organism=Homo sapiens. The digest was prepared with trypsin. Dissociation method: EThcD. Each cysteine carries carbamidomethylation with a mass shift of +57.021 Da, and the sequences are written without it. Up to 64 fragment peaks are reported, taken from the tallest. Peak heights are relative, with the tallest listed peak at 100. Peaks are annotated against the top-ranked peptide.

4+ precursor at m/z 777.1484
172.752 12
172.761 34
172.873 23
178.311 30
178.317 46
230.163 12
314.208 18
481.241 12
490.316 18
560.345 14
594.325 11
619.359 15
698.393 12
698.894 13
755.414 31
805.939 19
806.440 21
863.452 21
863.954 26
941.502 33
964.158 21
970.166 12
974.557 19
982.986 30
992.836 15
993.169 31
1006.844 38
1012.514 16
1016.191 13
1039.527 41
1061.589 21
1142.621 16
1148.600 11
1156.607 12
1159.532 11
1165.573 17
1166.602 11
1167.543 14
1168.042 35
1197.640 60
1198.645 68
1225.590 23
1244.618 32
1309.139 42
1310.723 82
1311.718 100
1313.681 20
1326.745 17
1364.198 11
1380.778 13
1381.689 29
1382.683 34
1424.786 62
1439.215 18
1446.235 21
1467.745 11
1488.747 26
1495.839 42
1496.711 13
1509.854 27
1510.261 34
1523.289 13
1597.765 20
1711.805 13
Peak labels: 230.163: z2, 490.316: z4, 619.359: z5, 1142.621: z10, 698.393: z12++, 755.414: z13++, 805.939: z14++, 863.452: z15++, 941.502: z16++, 1313.681: z23++, 1364.198: z24++, 964.158: z25+++, 1006.844: z26+++, 481.241: c4, 594.325: c5, 1225.590: c11, 1381.689: c12, 1496.711: c13, 1597.765: c14, 1711.805: c15, 982.986: c17++, 1039.527: c18++, 1244.618: c22++, 1309.139: c23++, 1382.683: c24++, 1439.215: c25++, 1488.747: c26++, 992.836: c26+++, 698.894: z12++ isotope, 806.440: z14++ isotope, 863.954: z15++ isotope, 993.169: c26+++ isotope
Candidate sequences: {"AQYTLM(ox)AQAVDRDTNRPLEPPSEFIVK": "99%"}
Modifications: oxidation on M6 | Share of listed intensity explained: 44% | Observed mass: 3104.564 Da | Order not fixed by the main ion series: M6-D11, R16-P17, E19-S22